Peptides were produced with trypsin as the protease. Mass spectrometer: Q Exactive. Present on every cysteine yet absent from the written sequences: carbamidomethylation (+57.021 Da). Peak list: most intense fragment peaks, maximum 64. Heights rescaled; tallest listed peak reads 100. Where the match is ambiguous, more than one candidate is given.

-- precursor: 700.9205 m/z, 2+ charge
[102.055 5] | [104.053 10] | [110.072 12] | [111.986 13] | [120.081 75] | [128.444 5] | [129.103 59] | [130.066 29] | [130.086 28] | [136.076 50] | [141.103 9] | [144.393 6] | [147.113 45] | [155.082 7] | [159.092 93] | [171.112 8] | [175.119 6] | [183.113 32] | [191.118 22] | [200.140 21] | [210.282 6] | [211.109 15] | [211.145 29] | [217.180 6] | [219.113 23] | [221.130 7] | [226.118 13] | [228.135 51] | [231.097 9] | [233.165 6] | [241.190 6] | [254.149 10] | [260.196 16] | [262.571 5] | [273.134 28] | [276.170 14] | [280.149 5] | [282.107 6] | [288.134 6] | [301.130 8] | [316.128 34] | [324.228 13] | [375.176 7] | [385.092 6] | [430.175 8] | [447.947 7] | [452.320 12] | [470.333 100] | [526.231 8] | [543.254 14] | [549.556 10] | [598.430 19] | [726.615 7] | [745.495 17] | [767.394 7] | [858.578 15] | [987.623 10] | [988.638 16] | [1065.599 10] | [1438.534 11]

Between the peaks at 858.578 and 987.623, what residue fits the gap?
Observed 129.045, residue mass 129.043, matched to glutamate (E).

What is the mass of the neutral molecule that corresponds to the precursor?
First m/z − 1.00728, then × 2: 1399.826 Da.

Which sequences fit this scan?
{"INWEIFKPLLK": "99%"}

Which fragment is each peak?
147.113 y1, 260.196 y2, 470.333 y4, 598.430 y5, 745.495 y6, 858.578 y7, 987.623 y8, 228.135 b2, 543.254 b4, 129.103 y1-H2O, 130.086 y1-NH3, 452.320 y4-H2O, 211.109 b2-NH3, 526.231 b4-NH3, 200.140 a2, 211.145 int PL, 273.134 int NW-CO, 276.170 int FK, 288.134 int WE-CO, 301.130 int NW, 316.128 int WE, 324.228 int PLL, 430.175 int NWE, 102.055 immonium E, 120.081 immonium F, 159.092 immonium W

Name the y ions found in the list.
y1, y2, y4, y5, y6, y7 and y8.

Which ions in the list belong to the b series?
b2 and b4.